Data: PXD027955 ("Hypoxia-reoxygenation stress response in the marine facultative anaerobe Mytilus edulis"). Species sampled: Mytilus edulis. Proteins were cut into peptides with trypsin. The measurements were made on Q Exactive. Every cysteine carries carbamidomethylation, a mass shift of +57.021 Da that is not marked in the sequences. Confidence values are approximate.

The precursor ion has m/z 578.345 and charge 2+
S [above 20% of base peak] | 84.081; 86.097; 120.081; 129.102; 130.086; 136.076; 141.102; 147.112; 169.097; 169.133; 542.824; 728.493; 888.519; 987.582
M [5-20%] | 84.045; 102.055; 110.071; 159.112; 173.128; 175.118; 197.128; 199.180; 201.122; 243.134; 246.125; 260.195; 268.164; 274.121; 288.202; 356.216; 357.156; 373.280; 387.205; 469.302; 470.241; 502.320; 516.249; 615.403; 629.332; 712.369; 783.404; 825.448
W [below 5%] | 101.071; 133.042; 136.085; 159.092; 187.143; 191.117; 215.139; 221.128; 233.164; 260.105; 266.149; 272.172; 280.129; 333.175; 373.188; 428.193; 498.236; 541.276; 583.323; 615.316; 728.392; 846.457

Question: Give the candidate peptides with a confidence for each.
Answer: APVCLIELLK [0.99]

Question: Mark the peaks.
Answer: imm E-H2O (84.045), imm K-NH3 (84.081), imm L/I (86.097), imm E (102.055), y1-H2O (129.102), y1-NH3 (130.086), imm C(cam) (133.042), a2 (141.102), y1 (147.112), b2 (169.097), int(PV-CO) (169.133), int(PV) (197.128), int(IE-CO) (215.139), int(IE) (243.134), int(CL-CO) (246.125), int(VC) (260.105), y2 (260.195), b3 (268.164), int(CL) (274.121), int(LIE) (356.216), int(PVC) (357.156), int(VCL) (373.188), y3 (373.280), int(CLI) (387.205), b4 (428.193), int(LIEL) (469.302), int(PVCL) (470.241), y4 (502.320), int(CLIE) (516.249), b5 (541.276), y9^2+ (542.824), int(PVCLI) (583.323), y5 (615.403), int(PVCLIE) (712.369), y6 (728.493), b7 (783.404), y7 (888.519), y8 (987.582)